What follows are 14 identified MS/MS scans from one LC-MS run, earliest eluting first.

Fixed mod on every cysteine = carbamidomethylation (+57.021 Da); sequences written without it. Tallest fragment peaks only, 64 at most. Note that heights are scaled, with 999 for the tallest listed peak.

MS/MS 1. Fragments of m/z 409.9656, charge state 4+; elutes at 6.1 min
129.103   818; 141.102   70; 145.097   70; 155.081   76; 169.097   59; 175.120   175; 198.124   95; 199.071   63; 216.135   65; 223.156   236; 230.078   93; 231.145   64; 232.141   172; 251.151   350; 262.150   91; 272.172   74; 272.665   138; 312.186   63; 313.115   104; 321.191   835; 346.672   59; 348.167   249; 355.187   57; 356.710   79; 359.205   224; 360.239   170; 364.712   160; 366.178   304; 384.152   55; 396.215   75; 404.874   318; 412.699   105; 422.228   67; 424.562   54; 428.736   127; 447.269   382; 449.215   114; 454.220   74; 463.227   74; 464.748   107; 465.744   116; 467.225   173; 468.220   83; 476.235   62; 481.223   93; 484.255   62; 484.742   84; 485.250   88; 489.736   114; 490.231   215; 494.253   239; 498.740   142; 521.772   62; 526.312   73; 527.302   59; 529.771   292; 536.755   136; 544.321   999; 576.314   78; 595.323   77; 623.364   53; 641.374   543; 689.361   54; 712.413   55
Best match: HLDTKNDTAPPSKGR [confident]
Explained intensity: 64%; From protein: Sperm-associated antigen 1 (Spag1, Q80ZX8); Neutral mass: 1635.833 Da
Identified fragments: 141.102 -> int(AP-CO) | 169.097 -> int(AP) | 175.120 -> y1+ | 198.124 -> int(SK-H2O) | 216.135 -> int(SK) | 223.156 -> a2+ | 230.078 -> int(ND) | 232.141 -> y2+ | 251.151 -> b2+ | 272.665 -> y5++ | 312.186 -> y6-H2O++ | 321.191 -> y6++ | 346.672 -> b6-NH3++ | 348.167 -> b3-H2O+ | 355.187 -> b6++ | 356.710 -> y7++ | 360.239 -> y3+ | 366.178 -> b3+ | 412.699 -> b7++ | 424.562 -> y12+++ | 447.269 -> y4+ | 449.215 -> b4-H2O+ | 454.220 -> b8-H2O++ | 463.227 -> b8++ | 464.748 -> y9++ | 467.225 -> b4+ | 489.736 -> b9-H2O++ | 490.231 -> b9-NH3++ | 498.740 -> b9++ | 521.772 -> y10++ | 526.312 -> y5-H2O+ | 544.321 -> y5+ | 595.323 -> b5+ | 623.364 -> y6-H2O+ | 641.374 -> y6+ | 712.413 -> y7+

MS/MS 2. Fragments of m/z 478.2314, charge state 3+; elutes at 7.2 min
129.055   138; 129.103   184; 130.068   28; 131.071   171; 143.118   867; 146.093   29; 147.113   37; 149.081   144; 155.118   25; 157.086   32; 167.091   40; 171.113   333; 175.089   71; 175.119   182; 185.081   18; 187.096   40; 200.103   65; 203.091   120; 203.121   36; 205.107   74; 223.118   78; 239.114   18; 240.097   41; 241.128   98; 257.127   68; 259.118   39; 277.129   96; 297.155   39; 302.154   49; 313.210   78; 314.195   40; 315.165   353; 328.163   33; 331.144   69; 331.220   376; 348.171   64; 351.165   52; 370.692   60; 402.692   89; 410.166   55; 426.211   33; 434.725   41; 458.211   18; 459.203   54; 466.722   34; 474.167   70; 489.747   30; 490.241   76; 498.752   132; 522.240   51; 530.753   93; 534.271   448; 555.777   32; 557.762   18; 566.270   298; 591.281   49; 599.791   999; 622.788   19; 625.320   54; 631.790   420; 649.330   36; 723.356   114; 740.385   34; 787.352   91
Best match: AVMAQQPNM[Oxidation]DRR [confident]
Explained intensity: 65%; From protein: Nonsense-mediated mRNA decay factor SMG7 (Smg7, Q5RJH6); Neutral mass: 1431.672 Da
Identified fragments: 143.118 -> a2+ | 171.113 -> b2+ | 175.119 -> y1+ | 302.154 -> b3+ | 313.210 -> y2-H2O+ | 314.195 -> y2-NH3+ | 328.163 -> int(AQQ) | 331.144 -> int(MAQ) | 331.220 -> y2+ | 370.692 -> y6-CH4SO++ | 402.692 -> y6++ | 434.725 -> y7-CH4SO++ | 458.211 -> y7-NH3++ | 459.203 -> int(MAQQ) | 466.722 -> y7++ | 474.167 -> int(PNM[Oxidation]D) | 498.752 -> y8-CH4SO++ | 522.240 -> y8-NH3++ | 530.753 -> y8++ | 534.271 -> y9-CH4SO++ | 557.762 -> y9-NH3++ | 566.270 -> y9++ | 599.791 -> y10-CH4SO++ | 622.788 -> y10-H2O++ | 631.790 -> y10++ | 740.385 -> y6-CH4SO+ | 787.352 -> y6-NH3+

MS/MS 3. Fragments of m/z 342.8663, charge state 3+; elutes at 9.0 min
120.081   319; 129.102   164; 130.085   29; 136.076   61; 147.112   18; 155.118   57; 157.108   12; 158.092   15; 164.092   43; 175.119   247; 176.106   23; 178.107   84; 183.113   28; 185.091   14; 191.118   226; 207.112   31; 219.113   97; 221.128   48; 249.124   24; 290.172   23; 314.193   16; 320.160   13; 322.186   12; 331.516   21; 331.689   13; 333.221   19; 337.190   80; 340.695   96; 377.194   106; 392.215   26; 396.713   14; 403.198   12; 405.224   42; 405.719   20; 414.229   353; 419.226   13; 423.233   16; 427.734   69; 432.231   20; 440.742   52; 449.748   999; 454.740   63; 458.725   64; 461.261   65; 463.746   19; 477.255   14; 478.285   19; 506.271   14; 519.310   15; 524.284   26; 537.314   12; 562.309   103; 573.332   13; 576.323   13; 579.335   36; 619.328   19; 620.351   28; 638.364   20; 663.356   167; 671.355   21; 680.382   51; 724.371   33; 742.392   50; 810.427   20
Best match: KAFTTFRR [confident]
Explained intensity: 72%; From protein: Inositol 1,4,5-trisphosphate-gated calcium channel ITPR1 (Itpr1, P11881); Neutral mass: 1025.577 Da
Identified fragments: 120.081 -> imm. F | 157.108 -> y1-H2O+ | 158.092 -> y1-NH3+ | 175.119 -> y1+ | 183.113 -> b2-NH3+ | 191.118 -> int(AF-CO) | 219.113 -> int(AF) | 221.128 -> int(FT-CO) | 249.124 -> int(FT) | 290.172 -> y4++ | 314.193 -> y2-NH3+ | 320.160 -> int(AFT) | 331.689 -> y5-H2O++ | 337.190 -> parent-NH3+++ | 340.695 -> y5++ | 405.224 -> y6-H2O++ | 405.719 -> y6-NH3++ | 414.229 -> y6++ | 440.742 -> y7-H2O++ | 449.748 -> y7++ | 461.261 -> y3-NH3+ | 478.285 -> y3+ | 506.271 -> int(TTFR) | 562.309 -> y4-NH3+ | 579.335 -> y4+ | 663.356 -> y5-NH3+ | 680.382 -> y5+ | 810.427 -> y6-NH3+

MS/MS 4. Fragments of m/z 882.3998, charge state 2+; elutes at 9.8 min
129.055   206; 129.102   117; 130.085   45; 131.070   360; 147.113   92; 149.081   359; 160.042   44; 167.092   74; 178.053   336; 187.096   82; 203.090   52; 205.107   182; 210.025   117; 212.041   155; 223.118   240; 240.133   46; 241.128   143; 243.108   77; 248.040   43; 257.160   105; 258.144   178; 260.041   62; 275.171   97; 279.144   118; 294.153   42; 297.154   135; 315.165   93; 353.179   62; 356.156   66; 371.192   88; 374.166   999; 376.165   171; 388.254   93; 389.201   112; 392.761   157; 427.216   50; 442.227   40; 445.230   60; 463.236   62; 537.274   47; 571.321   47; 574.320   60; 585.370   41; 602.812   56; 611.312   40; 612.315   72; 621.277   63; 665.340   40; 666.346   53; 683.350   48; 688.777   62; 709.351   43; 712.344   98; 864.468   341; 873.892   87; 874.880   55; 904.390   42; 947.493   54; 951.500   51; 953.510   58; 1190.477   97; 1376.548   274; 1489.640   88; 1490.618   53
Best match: NQENFRDGNDADIQK [fairly confident]
Explained intensity: 20%; From protein: RIKEN cDNA 4930407I10 gene (4930407I10Rik, D3Z5T8); Neutral mass: 1762.785 Da
Identified fragments: 129.102 -> y1-H2O+ | 130.085 -> y1-NH3+ | 147.113 -> y1+ | 243.108 -> b2+ | 257.160 -> y2-H2O+ | 258.144 -> y2-NH3+ | 275.171 -> y2+ | 388.254 -> y3+ | 574.320 -> y5+ | 688.777 -> b12++ | 873.892 -> parent-NH3++ | 904.390 -> b7+ | 1190.477 -> b10+ | 1376.548 -> b12+ | 1489.640 -> b13+

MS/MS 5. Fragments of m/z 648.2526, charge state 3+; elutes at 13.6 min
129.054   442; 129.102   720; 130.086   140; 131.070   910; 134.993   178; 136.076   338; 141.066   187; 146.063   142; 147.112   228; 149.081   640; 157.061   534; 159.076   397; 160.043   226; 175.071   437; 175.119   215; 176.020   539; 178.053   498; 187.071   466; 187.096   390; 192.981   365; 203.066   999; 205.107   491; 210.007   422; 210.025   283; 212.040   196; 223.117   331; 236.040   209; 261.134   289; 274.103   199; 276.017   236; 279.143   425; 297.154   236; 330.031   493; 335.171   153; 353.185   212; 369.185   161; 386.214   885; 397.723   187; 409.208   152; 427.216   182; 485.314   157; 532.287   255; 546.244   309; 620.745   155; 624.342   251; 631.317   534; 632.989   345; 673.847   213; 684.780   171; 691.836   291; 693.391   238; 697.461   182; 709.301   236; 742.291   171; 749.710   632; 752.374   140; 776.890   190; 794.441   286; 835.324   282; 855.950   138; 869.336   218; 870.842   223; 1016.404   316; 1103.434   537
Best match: SDAGEDAGHSFCYCPGGR [confident]
Explained intensity: 28%; Neutral mass: 1941.736 Da
Identified fragments: 136.076 -> imm. Y | 175.071 -> a2+ | 175.119 -> y1+ | 203.066 -> b2+ | 274.103 -> b3+ | 369.185 -> y4-NH3+ | 386.214 -> y4+ | 546.244 -> y5+ | 620.745 -> y10++ | 684.780 -> y12++ | 709.301 -> y6+ | 742.291 -> y13++ | 835.324 -> y15++ | 869.336 -> y7+ | 870.842 -> y16++ | 1016.404 -> y8+ | 1103.434 -> y9+

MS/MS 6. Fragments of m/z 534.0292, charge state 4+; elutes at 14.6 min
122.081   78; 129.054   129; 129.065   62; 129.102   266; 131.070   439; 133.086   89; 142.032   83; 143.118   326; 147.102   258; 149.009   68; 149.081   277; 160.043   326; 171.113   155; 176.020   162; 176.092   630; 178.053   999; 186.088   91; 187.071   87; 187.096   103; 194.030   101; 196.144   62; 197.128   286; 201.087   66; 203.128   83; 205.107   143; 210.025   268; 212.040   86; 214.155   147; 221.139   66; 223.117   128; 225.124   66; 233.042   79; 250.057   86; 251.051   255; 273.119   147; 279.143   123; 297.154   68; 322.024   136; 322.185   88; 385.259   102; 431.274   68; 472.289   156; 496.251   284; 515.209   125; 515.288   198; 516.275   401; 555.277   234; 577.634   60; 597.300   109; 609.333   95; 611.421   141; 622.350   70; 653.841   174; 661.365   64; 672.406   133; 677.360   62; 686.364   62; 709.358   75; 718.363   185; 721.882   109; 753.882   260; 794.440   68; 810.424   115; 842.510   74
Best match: QLSGQLAELKEQM[Oxidation]TEQRK [fairly confident]
Explained intensity: 20%; From protein: Inositol 1,4,5-trisphosphate-gated calcium channel ITPR2 (Itpr2, Q9Z329); Neutral mass: 2132.088 Da
Identified fragments: 129.102 -> y1-H2O+ | 214.155 -> a2+ | 225.124 -> b2-NH3+ | 431.274 -> y3+ | 496.251 -> b5-H2O+ | 597.300 -> y9++ | 609.333 -> b6-H2O+ | 653.841 -> y10++ | 661.365 -> y5+ | 686.364 -> y11-CH4SO++ | 709.358 -> y11-H2O++ | 718.363 -> y11++ | 721.882 -> y12-CH4SO++ | 753.882 -> y12++ | 810.424 -> y13++

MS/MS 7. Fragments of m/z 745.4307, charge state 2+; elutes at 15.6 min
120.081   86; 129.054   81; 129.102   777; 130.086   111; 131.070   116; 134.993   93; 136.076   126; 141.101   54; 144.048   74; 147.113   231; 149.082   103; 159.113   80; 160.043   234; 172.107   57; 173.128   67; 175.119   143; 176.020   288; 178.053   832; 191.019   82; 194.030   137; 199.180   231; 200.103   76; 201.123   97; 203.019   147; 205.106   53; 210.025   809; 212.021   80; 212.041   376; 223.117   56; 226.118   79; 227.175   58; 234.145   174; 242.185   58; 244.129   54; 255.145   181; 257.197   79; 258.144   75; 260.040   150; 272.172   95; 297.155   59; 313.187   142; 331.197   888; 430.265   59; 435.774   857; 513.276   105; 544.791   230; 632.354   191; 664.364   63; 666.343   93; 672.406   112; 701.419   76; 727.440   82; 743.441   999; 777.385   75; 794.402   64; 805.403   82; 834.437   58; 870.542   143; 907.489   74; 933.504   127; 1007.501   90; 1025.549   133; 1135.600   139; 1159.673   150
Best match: IIKKDIDSFVPSK [confident]
Explained intensity: 29%; From protein: Dihydrolipoyllysine-residue acetyltransferase component of pyruvate dehydrogenase complex, mitochondrial (Dlat, Q8BMF4); Neutral mass: 1488.847 Da
Identified fragments: 120.081 -> imm. F | 129.102 -> y1-H2O+ | 130.086 -> y1-NH3+ | 147.113 -> y1+ | 199.180 -> a2+ | 227.175 -> b2+ | 234.145 -> y2+ | 313.187 -> y3-H2O+ | 331.197 -> y3+ | 430.265 -> y4+ | 632.354 -> y11++ | 664.364 -> y6+ | 1007.501 -> y9+ | 1135.600 -> y10+ | 1159.673 -> b10+

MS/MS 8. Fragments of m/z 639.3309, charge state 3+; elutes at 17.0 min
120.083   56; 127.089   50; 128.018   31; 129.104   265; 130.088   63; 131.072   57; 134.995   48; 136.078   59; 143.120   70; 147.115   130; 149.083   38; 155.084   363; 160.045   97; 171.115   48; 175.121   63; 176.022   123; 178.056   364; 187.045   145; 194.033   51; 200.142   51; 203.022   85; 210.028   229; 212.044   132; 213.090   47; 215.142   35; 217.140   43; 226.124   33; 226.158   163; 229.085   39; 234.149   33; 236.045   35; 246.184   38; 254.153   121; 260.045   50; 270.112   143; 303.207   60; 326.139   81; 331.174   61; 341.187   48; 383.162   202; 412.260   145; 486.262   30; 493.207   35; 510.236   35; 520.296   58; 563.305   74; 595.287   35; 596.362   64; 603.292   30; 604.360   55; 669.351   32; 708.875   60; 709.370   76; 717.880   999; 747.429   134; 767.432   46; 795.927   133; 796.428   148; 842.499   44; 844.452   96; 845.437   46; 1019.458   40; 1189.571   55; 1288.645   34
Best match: [Acetyl]-ADPGVPGRYESGTGNLGVK [fairly confident]
Explained intensity: 45%; From protein: Uncharacterized protein C1orf50 homolog (Q5EBG8); Neutral mass: 1914.971 Da
Identified fragments: 129.104 -> y1-H2O+ | 130.088 -> y1-NH3+ | 136.078 -> imm. Y | 147.115 -> y1+ | 229.085 -> b2+ | 246.184 -> y2+ | 254.153 -> int(PGV) | 270.112 -> int(DPG) | 303.207 -> y3+ | 326.139 -> b3+ | 383.162 -> b4+ | 563.305 -> y17+++ | 603.292 -> int(PGRYE) | 669.351 -> y13++ | 708.875 -> y14-H2O++ | 709.370 -> y14-NH3++ | 717.880 -> y14++ | 795.927 -> y16++ | 796.428 -> y16++ isotope | 844.452 -> y17++

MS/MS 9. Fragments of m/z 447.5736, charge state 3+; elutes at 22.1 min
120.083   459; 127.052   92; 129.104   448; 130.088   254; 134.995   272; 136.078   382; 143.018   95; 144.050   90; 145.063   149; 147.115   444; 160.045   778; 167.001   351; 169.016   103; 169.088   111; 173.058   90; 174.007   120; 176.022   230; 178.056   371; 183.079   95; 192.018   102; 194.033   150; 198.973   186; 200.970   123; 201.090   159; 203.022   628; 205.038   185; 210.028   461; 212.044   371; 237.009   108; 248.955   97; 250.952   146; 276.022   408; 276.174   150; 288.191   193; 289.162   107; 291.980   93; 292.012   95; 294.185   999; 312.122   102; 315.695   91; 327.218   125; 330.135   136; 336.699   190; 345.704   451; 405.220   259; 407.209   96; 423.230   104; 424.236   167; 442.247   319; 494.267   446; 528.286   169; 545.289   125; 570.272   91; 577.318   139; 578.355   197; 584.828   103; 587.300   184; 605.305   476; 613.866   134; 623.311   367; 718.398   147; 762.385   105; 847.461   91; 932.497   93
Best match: DGIRYLEAEFK [fairly confident]
Explained intensity: 41%; From protein: Nonsense-mediated mRNA decay factor SMG5 (Smg5, Q6ZPY2); Neutral mass: 1339.699 Da
Identified fragments: 120.083 -> imm. F | 129.104 -> y1-H2O+ | 130.088 -> y1-NH3+ | 136.078 -> imm. Y | 145.063 -> a2+ | 147.115 -> y1+ | 173.058 -> b2+ | 276.174 -> y2-H2O+ | 294.185 -> y2+ | 312.122 -> int(EAE-H2O) | 327.218 -> int(GIR) | 330.135 -> int(EAE) | 405.220 -> y3-H2O+ | 423.230 -> y3+ | 424.236 -> b4-H2O+ | 442.247 -> b4+ | 494.267 -> y4+ | 528.286 -> y8++ | 584.828 -> y9++ | 587.300 -> b5-H2O+ | 623.311 -> y5+ | 718.398 -> b6+

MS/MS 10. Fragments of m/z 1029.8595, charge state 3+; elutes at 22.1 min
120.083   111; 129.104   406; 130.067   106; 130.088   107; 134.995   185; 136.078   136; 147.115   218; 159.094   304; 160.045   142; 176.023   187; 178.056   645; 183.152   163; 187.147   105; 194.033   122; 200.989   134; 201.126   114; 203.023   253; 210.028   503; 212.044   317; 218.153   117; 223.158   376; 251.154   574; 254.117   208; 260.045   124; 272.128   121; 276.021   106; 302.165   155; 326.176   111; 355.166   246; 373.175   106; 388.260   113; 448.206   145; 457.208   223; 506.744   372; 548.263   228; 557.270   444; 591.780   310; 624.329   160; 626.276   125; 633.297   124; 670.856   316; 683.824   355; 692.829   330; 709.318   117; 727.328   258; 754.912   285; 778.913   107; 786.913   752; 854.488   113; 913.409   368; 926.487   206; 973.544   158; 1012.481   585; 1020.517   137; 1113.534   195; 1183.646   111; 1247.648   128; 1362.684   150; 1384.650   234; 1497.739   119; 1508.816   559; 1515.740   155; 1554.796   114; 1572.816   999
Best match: HLCTNTWVTSTTIPIDTEEERPVM[Oxidation]LK [fairly confident]
Explained intensity: 64%; From protein: Inositol 1,4,5-trisphosphate-gated calcium channel ITPR2 (Itpr2, Q9Z329); Neutral mass: 3086.557 Da
Identified fragments: 129.104 -> y1-H2O+ | 130.088 -> y1-NH3+ | 147.115 -> y1+ | 159.094 -> imm. W | 201.126 -> int(VT) | 223.158 -> a2+ | 251.154 -> b2+ | 326.176 -> int(PID) | 355.166 -> b6-H2O++ | 448.206 -> b7-H2O++ | 457.208 -> b7++ | 506.744 -> b8++ | 548.263 -> b9-H2O++ | 557.270 -> b9++ | 591.780 -> b10-H2O++ | 624.329 -> y10++ | 626.276 -> b5+ | 692.829 -> b12-H2O++ | 709.318 -> b6-H2O+ | 727.328 -> b6+ | 754.912 -> y13-CH4SO++ | 786.913 -> y13++ | 913.409 -> b7+ | 1012.481 -> b8+ | 1113.534 -> b9+ | 1183.646 -> y10-CH4SO+ | 1247.648 -> y10+ | 1362.684 -> y11+ | 1384.650 -> b12-H2O+ | 1497.739 -> b13-H2O+ | 1508.816 -> y13-CH4SO+ | 1515.740 -> b13+ | 1554.796 -> y13-H2O+ | 1572.816 -> y13+

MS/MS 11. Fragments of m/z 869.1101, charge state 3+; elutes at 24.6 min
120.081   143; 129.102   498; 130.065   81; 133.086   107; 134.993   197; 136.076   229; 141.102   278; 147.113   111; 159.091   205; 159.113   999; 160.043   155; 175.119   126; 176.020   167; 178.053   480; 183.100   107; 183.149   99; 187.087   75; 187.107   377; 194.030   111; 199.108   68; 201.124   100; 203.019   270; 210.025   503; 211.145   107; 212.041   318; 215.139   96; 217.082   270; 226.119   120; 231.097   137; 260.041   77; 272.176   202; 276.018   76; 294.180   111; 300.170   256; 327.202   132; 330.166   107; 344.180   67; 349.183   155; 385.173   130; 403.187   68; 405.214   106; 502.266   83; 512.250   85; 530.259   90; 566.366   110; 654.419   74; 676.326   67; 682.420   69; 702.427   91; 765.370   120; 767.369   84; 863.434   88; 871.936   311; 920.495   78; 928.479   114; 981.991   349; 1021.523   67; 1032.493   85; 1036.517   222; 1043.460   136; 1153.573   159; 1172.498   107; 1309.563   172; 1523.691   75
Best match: LWTEIPTKITIHEYDSITDSSR [fairly confident]
Explained intensity: 28%; From protein: Inositol 1,4,5-trisphosphate-gated calcium channel ITPR2 (Itpr2, Q9Z329); Neutral mass: 2604.308 Da
Identified fragments: 136.076 -> imm. Y | 159.091 -> imm. W | 175.119 -> y1+ | 272.176 -> a2+ | 300.170 -> b2+ | 327.202 -> int(PTK) | 330.166 -> int(ITD) | 344.180 -> int(TEI) | 349.183 -> y3+ | 502.266 -> a4+ | 512.250 -> b4-H2O+ | 530.259 -> b4+ | 654.419 -> int(PTKITI) | 765.370 -> y7+ | 863.434 -> parent-NH3+++ | 981.991 -> y17++ | 1043.460 -> y9+ | 1153.573 -> y20++ | 1172.498 -> y10+ | 1309.563 -> y11+ | 1523.691 -> y13+

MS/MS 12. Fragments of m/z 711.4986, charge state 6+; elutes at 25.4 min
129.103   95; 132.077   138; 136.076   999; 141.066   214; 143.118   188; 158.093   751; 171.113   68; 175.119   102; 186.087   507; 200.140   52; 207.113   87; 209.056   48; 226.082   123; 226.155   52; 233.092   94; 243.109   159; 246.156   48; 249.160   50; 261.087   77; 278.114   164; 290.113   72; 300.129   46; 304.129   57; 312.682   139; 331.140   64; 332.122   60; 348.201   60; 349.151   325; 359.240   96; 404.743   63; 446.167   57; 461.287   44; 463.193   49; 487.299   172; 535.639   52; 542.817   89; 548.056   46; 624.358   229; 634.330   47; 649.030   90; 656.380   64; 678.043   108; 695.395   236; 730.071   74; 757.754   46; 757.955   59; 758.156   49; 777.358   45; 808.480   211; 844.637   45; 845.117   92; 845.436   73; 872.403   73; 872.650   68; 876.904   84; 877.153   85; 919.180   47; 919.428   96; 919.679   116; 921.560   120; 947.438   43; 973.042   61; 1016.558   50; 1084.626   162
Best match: NAYNQGLECDHGDEEGGDDGVSPKDVGHNIYILAHQLAR [fairly confident]
Explained intensity: 73%; From protein: Inositol 1,4,5-trisphosphate-gated calcium channel ITPR2 (Itpr2, Q9Z329); Neutral mass: 4262.948 Da
Identified fragments: 136.076 -> imm. Y | 143.118 -> int(GL-CO) | 158.093 -> a2+ | 171.113 -> int(GL) | 175.119 -> y1+ | 186.087 -> b2+ | 226.155 -> int(PK) | 243.109 -> int(NQ) | 246.156 -> y2+ | 278.114 -> int(YN) | 300.129 -> int(NQG) | 312.682 -> y5++ | 331.140 -> b3-H2O+ | 332.122 -> b3-NH3+ | 348.201 -> y6++ | 349.151 -> b3+ | 359.240 -> y3+ | 404.743 -> y7++ | 446.167 -> b4-NH3+ | 461.287 -> y8++ | 463.193 -> b4+ | 487.299 -> y4+ | 535.639 -> y14+++ | 542.817 -> y9++ | 624.358 -> y5+ | 634.330 -> int(PKDVGH) | 649.030 -> y17+++ | 656.380 -> y11++ | 678.043 -> y18+++ | 695.395 -> y6+ | 730.071 -> y20+++ | 808.480 -> y7+ | 921.560 -> y8+ | 973.042 -> y17++ | 1016.558 -> y18++ | 1084.626 -> y9+

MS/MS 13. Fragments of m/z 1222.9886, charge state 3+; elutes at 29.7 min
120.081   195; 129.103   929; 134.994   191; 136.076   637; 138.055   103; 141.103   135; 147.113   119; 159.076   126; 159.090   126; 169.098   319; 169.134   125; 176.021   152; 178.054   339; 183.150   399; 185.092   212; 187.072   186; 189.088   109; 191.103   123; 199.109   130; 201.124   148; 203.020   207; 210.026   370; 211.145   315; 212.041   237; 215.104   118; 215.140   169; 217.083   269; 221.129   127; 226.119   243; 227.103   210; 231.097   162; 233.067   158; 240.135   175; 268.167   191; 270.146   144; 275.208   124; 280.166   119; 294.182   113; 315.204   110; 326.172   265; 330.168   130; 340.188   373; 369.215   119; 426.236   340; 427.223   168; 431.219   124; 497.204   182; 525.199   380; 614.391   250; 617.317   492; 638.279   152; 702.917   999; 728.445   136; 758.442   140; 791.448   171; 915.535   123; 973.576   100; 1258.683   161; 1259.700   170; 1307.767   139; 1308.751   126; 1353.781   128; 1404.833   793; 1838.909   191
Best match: [Gln->pyro-Glu]-QSYYLQTQDPIKLFEPSLQPPVIQQQPLEKK [fairly confident]
Explained intensity: 44%; From protein: Nonsense-mediated mRNA decay factor SMG7 (Smg7, Q5RJH6); Neutral mass: 3665.944 Da
Identified fragments: 120.081 -> imm. F | 129.103 -> y1-H2O+ | 136.076 -> imm. Y | 147.113 -> y1+ | 275.208 -> y2+ | 294.182 -> int(PPV) | 326.172 -> int(DPI) | 340.188 -> int(PLE) | 426.236 -> int(PSLQ) | 427.223 -> int(EPSL) | 497.204 -> a4+ | 525.199 -> b4+ | 614.391 -> y5+ | 638.279 -> b5+ | 702.917 -> y12++ | 758.442 -> y13-NH3++ | 915.535 -> y16++ | 1307.767 -> y11+ | 1404.833 -> y12+

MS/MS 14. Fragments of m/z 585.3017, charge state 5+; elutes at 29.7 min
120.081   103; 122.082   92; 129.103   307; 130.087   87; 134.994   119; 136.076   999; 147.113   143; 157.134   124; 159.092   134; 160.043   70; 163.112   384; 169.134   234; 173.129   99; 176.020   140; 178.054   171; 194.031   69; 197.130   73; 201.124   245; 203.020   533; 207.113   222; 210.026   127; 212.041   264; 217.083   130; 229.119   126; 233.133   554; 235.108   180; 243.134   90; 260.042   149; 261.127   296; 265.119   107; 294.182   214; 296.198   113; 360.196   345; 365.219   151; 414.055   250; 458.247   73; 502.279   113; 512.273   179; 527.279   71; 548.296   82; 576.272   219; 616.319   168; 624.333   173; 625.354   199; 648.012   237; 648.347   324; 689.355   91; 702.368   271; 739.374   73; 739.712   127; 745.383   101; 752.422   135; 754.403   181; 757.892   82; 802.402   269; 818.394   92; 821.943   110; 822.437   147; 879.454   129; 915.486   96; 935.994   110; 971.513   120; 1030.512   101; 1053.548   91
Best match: M[Oxidation]LVTDLEYALDKKVEQDLWNHAFK [confident]
Explained intensity: 71%; From protein: Nonsense-mediated mRNA decay factor SMG7 (Smg7, Q5RJH6); Neutral mass: 2921.472 Da
Identified fragments: 120.081 -> imm. F | 129.103 -> y1-H2O+ | 130.087 -> y1-NH3+ | 136.076 -> imm. Y | 147.113 -> y1+ | 159.092 -> imm. W | 173.129 -> int(VT-CO) | 197.130 -> b2-CH4SO+ | 201.124 -> int(VT) | 207.113 -> int(YA-CO) | 217.083 -> int(TD) | 229.119 -> int(DL) | 233.133 -> a2+ | 235.108 -> int(YA) | 243.134 -> int(LE) | 261.127 -> b2+ | 294.182 -> y2+ | 296.198 -> b3-CH4SO+ | 360.196 -> b3+ | 365.219 -> y3+ | 458.247 -> y7++ | 502.279 -> y4+ | 512.273 -> b5-CH4SO+ | 548.296 -> y13+++ | 576.272 -> b5+ | 616.319 -> y5+ | 624.333 -> y15+++ | 625.354 -> b6-CH4SO+ | 648.012 -> y16+++ | 648.347 -> y16+++ isotope | 689.355 -> b6+ | 702.368 -> y17+++ | 745.383 -> y18+++ | 754.403 -> b7-CH4SO+ | 757.892 -> y12++ | 802.402 -> y6+ | 818.394 -> b7+ | 821.943 -> y13++ | 822.437 -> y13++ isotope | 879.454 -> y14++ | 915.486 -> y7+ | 935.994 -> y15++ | 971.513 -> y16++ | 1030.512 -> y8+

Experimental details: The sample was prepared from Mus musculus. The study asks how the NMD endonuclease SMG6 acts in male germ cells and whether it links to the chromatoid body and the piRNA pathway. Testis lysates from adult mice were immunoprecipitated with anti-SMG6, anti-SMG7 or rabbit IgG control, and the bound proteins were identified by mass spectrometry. The sample: material: testis lysate; treatment: immunoprecipitation with anti-SMG7. The digest was prepared with trypsin. Tandem mass spectra were obtained on LTQ Orbitrap Elite by means of HCD fragmentation.